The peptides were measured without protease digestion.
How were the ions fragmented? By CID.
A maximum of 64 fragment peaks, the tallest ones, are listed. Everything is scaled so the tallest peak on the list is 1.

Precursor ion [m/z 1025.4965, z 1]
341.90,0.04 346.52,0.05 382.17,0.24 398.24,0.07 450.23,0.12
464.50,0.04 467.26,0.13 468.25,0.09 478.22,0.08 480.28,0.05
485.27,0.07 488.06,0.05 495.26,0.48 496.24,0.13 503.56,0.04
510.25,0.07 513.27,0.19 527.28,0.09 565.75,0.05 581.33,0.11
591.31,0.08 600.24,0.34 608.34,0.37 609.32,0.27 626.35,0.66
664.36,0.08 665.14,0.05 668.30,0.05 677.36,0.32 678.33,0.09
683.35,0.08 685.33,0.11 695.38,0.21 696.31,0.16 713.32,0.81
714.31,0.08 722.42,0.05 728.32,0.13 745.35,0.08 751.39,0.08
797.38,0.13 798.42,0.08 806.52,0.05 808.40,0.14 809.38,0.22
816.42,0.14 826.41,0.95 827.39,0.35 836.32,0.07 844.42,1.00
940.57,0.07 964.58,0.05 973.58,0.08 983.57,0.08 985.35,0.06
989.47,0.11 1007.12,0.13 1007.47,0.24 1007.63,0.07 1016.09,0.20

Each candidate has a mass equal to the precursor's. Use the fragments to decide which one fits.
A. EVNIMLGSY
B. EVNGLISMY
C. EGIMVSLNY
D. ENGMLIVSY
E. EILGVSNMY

Candidate B, EVNGLISMY. b and y ions that find a matching peak: 3 for A, 5 for B, 2 for C, 1 for D and 1 for E.

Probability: 99%
Peak annotations:
  844.42 b8
  826.41 b8-H2O
  626.35 b6
  495.26 b5-H2O
  608.34 b6-H2O
  827.39 b8-NH3
  609.32 b6-NH3
  382.17 b4-H2O
  513.27 b5
  797.38 y7
  496.24 b5-NH3
  683.35 y6
  398.24 internal-NGLI
  485.27 a5